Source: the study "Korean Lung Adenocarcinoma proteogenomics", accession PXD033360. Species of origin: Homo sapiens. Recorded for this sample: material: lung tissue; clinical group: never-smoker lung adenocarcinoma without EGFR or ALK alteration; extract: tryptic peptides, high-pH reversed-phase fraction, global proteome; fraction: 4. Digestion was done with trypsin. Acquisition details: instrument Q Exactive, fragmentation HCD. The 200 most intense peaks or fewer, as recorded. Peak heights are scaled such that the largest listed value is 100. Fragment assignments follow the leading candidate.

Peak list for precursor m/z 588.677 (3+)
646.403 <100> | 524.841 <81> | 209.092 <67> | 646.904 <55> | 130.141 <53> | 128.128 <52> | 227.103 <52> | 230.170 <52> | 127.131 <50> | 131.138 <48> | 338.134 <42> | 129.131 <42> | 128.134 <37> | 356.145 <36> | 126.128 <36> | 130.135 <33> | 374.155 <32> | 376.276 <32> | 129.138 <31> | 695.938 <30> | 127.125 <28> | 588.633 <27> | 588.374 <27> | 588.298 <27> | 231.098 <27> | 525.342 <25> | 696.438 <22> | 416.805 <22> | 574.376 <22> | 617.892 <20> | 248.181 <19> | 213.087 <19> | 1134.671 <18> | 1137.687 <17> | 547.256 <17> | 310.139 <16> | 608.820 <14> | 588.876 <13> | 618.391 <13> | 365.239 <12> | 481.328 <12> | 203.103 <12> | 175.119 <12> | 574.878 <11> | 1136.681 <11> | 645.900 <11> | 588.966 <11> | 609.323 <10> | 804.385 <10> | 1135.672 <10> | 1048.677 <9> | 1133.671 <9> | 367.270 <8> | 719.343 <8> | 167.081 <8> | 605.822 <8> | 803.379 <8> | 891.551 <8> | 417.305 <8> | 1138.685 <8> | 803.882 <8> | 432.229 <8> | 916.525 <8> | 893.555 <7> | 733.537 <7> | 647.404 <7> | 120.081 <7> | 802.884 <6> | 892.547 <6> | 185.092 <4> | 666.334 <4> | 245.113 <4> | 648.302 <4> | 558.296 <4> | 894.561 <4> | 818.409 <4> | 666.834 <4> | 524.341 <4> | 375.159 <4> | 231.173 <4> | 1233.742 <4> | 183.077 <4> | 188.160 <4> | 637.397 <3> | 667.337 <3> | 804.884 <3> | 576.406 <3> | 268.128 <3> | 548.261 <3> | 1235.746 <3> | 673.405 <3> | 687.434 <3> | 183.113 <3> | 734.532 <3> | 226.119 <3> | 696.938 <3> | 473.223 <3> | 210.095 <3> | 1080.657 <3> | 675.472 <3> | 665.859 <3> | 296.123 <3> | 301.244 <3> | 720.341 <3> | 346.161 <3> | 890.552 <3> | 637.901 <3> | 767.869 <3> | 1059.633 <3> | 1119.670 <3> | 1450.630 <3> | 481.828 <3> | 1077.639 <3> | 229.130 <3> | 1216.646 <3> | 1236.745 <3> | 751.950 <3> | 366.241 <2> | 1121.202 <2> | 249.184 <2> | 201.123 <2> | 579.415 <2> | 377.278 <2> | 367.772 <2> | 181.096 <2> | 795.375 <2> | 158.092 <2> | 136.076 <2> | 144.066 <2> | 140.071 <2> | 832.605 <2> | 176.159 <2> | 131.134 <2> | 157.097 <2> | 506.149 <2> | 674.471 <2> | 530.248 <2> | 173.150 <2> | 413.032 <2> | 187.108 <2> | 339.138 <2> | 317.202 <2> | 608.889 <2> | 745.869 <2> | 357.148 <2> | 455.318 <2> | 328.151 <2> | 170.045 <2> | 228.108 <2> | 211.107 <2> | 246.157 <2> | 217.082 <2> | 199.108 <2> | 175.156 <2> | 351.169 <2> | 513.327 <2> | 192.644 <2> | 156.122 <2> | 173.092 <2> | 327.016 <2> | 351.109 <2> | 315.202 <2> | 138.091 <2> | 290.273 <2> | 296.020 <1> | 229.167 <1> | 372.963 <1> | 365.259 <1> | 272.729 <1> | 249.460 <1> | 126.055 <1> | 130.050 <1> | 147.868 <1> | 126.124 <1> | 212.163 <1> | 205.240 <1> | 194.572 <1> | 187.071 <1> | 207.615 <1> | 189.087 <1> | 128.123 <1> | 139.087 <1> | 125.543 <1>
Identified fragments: 376.28 [y1 +K[TMT6plex]], 733.54 [y2 +K[TMT6plex]], 367.27 [y2²⁺], 832.61 [y3 +V], 416.81 [y3²⁺], 481.33 [y4²⁺ +E], 1048.68 [y5 +S], 524.84 [y5²⁺], 574.38 [y6²⁺ +V], 617.89 [y7²⁺ +S], 646.40 [y8²⁺ +G], 695.94 [y9²⁺ +V], 144.07 [b1 +[Acetyl]-T], 245.11 [b2 +T], 374.16 [b3 +E], 473.22 [b4 +V], 530.25 [b5 +G], 803.38 [b8 +SVS], 608.89 [y7-H2O²⁺], 637.40 [y8-H2O²⁺], 751.95 [y10-NH3²⁺], 227.10 [b2-H2O], 356.15 [b3-H2O], 346.16 [a3], 157.10 [internal-VG], 187.11 [internal-SV], 189.09 [internal-SE-CO], 203.10 [internal-TE-CO], 213.09 [internal-TE-H2O], 217.08 [internal-SE], 231.10 [internal-TE], 673.41 [internal-SEVK[TMT6plex]], 230.17 [whole tag], 126.12 [tag reporter], 126.13 [tag reporter], 127.13 [tag reporter], 127.13 [tag reporter], 128.12 [tag reporter], 128.13 [tag reporter], 128.13 [tag reporter], 129.13 [tag reporter], 129.14 [tag reporter], 130.14 [tag reporter], 130.14 [tag reporter], 131.13 [tag reporter], 131.14 [tag reporter], 228.11 [b2-H2O iso1], 231.17 [whole tag iso1], 357.15 [b3-H2O iso1], 367.77 [y2²⁺ iso1], 375.16 [b3 iso1], 377.28 [y1 iso1], 417.31 [y3²⁺ iso1], 481.83 [y4²⁺ iso1], 525.34 [y5²⁺ iso1], 574.88 [y6²⁺ iso1], 618.39 [y7²⁺ iso1], 637.90 [y8-H2O²⁺ iso1], 646.90 [y8²⁺ iso1], 647.40 [y8²⁺ iso2], 696.44 [y9²⁺ iso1], 696.94 [y9²⁺ iso2]
Putative IDs:
#1 [Acetyl]-TTEVGSVSEVK[TMT6plex]K[TMT6plex] 0.99
Mods: acetylation on the N-terminus, a TMT 6/10/11-plex tag on K11 and a TMT 6/10/11-plex tag on K12
Formula: C71[13C]8H136N16[15N]2O26
Monoisotopic mass: 1763.0082 Da
Matched intensity: 63%
Backbone bonds with an ion: 11 of 11
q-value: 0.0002
Source protein: Band 4.1-like protein 2 (EPB41L2, O43491)
Stretches of unproven order: none